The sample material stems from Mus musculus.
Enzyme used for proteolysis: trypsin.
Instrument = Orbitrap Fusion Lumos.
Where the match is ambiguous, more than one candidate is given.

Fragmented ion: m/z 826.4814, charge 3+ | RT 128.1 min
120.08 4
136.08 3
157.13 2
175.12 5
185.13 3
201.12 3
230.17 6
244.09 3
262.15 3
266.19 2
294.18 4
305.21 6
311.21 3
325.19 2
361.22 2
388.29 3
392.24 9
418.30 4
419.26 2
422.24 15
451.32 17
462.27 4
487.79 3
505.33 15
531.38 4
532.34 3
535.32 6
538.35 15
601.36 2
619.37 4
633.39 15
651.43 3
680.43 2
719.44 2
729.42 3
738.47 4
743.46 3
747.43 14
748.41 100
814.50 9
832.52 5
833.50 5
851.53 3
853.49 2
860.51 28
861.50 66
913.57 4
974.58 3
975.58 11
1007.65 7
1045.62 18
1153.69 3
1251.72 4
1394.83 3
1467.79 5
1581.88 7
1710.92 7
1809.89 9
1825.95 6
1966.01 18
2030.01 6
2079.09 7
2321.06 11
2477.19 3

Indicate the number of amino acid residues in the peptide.
Residues: 17.

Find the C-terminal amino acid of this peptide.
Lysine (K)

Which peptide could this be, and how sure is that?
(+304.21)-NLSQLPPVQIVMDSLSK(+304.21)
Match confidence: confident

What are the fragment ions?
intact tag = 305.21, b1 = 419.26, y1 = 451.32, b2 = 532.34, y2 = 538.35, b3-H2O = 601.36, b3 = 619.37, y3 = 651.43, a4 = 719.44, b4-H2O = 729.42, y4 = 738.47, b4 = 747.43, a5 = 832.52, y5 = 853.49, b5 = 860.51, b8 = 1153.69, b10 = 1394.83
Apparently also in the isolation window: (+304.21)-SLQDIIAILGM(+15.99)DELSEEDK(+304.21)LTVSR/4 at m/z 825.70, with y1 = 175.12, y2 = 262.15, y3 = 361.22, y4 = 462.27, b2 = 505.33, b3 = 633.39, b4 = 748.41, b5 = 861.50, b6 = 974.58, y6 = 1007.65, b7 = 1045.62, y8 = 1251.72, y10 = 1467.79